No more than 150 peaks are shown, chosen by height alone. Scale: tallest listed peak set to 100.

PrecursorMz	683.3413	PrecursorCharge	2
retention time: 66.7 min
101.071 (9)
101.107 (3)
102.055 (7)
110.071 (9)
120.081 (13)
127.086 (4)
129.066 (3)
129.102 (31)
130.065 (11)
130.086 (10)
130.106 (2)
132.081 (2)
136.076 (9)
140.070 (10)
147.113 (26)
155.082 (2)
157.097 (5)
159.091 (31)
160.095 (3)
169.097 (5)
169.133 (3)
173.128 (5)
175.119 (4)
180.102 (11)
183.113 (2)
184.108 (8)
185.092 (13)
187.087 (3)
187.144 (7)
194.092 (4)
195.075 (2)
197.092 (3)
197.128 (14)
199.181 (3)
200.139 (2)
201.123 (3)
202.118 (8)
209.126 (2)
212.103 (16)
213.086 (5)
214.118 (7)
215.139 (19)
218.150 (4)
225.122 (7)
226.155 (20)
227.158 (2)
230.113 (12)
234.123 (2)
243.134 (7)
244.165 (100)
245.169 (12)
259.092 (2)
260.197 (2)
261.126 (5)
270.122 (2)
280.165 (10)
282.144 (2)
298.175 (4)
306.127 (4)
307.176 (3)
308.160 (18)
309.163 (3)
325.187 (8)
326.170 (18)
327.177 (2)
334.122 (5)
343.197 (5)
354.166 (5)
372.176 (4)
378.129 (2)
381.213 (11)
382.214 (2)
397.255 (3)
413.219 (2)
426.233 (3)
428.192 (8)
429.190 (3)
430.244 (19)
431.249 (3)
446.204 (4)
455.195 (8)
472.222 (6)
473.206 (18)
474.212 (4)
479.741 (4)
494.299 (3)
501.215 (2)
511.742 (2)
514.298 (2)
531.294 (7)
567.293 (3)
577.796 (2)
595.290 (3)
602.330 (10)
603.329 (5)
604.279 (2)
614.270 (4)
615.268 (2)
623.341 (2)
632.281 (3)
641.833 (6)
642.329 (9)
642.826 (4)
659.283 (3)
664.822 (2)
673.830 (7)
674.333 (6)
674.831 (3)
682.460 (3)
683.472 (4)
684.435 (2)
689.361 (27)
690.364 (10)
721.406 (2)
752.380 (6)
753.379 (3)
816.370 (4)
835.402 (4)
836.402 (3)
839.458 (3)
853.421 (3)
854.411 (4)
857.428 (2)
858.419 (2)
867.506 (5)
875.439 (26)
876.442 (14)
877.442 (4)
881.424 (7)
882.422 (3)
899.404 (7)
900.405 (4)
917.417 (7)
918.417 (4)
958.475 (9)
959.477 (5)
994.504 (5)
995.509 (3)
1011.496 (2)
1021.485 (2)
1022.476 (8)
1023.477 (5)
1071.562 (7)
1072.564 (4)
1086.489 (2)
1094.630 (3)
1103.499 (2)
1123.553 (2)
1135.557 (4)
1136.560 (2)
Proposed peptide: ELELEEELYAK, probability 99%
Modifications: none
Formula: C61H96N12O23
Share of listed intensity explained: 18%
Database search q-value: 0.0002
Residues whose order the peaks leave open: E1-L2
Assigned peaks: 101.107 (K immonium); 102.055 (a1); 129.102 (y1-H2O); 130.086 (y1-NH3); 130.106 (y1-H2O iso1); 136.076 (Y immonium); 147.113 (y1); 200.139 (y2-H2O); 201.123 (y2-NH3); 215.139 (a2); 218.150 (y2); 225.122 (b2-H2O); 243.134 (b2); 354.166 (b3-H2O); 372.176 (b3); 381.213 (y3); 382.214 (y3 iso1); 494.299 (y4); 623.341 (y5); 752.380 (y6); 753.379 (y6 iso1); 881.424 (y7); 882.422 (y7 iso1); 994.504 (y8); 995.509 (y8 iso1); 1123.553 (y9)

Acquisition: Sample from Homo sapiens. Recorded for this sample: strain: VCaP; material: prostate cancer cell line. Peptides were generated by digestion with trypsin. Fragment spectra were generated by HCD and measured on Q Exactive Plus.